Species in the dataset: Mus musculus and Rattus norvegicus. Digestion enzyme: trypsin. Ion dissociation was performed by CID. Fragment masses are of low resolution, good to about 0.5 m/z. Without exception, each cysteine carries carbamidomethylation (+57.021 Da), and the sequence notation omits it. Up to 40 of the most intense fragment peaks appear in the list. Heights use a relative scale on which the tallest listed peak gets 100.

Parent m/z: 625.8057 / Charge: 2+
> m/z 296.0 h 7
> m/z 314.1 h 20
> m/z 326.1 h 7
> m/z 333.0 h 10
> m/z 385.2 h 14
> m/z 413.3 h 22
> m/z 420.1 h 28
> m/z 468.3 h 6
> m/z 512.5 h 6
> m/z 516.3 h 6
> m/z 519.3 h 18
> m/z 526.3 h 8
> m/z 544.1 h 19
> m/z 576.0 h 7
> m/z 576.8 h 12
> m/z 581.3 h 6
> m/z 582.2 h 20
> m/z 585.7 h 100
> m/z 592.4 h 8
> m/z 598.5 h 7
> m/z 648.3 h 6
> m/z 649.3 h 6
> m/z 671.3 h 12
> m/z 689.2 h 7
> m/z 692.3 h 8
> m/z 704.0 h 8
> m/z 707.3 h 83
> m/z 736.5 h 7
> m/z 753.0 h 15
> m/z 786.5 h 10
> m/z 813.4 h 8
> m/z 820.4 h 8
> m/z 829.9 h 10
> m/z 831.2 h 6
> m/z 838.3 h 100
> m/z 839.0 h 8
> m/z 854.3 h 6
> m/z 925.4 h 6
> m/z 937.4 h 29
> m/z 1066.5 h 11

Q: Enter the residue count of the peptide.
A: Peptide length = 12 residues.

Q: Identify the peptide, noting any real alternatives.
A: SPEVMSTVSGTR [almost certain, 99%]

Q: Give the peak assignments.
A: 333.0 = y3+ | 420.1 = y4+ | 519.3 = y5+ | 707.3 = y7+ | 838.3 = y8+ | 937.4 = y9+ | 1066.5 = y10+ | 582.2 = y11++ | 314.1 = b3+ | 413.3 = b4+ | 544.1 = b5+ | 831.2 = b8+ | 820.4 = y8-H2O+ | 296.0 = b3-H2O+ | 526.3 = b5-H2O+ | 813.4 = b8-H2O+ | 385.2 = a4+ | 516.3 = a5+

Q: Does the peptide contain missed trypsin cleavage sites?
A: It has none.

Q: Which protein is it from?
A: SH3 and multiple ankyrin repeat domains protein 2 (Shank2, Q80Z38, Mus musculus), residues 1286 to 1297 (other genes whose proteins hold it: 2).

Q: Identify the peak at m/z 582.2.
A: At m/z 582.2: y11++, corresponding to the last 11 residues (PEVMSTVSGTR), charge 2+.

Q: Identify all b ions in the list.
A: b3, b4, b5 and b8.